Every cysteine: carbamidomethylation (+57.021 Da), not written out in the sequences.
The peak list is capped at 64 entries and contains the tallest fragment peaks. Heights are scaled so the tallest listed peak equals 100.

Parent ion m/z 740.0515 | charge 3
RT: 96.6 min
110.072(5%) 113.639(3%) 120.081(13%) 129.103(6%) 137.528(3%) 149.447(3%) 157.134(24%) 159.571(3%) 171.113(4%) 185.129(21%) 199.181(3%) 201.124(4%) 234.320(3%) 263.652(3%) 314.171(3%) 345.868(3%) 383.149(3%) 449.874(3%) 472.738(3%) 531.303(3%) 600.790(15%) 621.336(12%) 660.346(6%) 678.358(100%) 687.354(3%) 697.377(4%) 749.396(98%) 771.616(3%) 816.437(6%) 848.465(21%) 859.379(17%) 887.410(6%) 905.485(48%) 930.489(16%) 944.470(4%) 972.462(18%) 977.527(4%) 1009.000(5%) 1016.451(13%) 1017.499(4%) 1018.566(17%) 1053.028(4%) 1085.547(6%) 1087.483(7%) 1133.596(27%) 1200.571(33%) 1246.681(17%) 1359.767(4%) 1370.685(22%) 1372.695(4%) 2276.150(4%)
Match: IAEYMNHLIDIGVAGFRIDA
Match probability: 0.50
Other possibilities: IAEYMNHLIDIGVAGFRLDA (0.50)
These differ only by I and L, which have the same mass.
Observed mass: 2217.133 Da
Assignments (first sequence):
y5 621.336
y6 678.358
y7 749.396
y8 848.465
y9 905.485
y10 1018.566
y11 1133.596
y12 1246.681
y13 1359.767
y19(2+) 1053.028
b2 185.129
b3 314.171
b7 859.379
b8 972.462
b9 1085.547
b10 1200.571
b10(2+) 600.790
b12 1370.685
y6-H2O 660.346
y17-NH3(2+) 944.470
y18-NH3(2+) 1009.000
a2 157.134
internal IG 171.113
internal MNH 383.149
imm. H 110.072
imm. F 120.081

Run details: Organism of origin: Homo sapiens. Recorded for this sample: material: saliva; clinical group: healthy. Fragmentation method: HCD.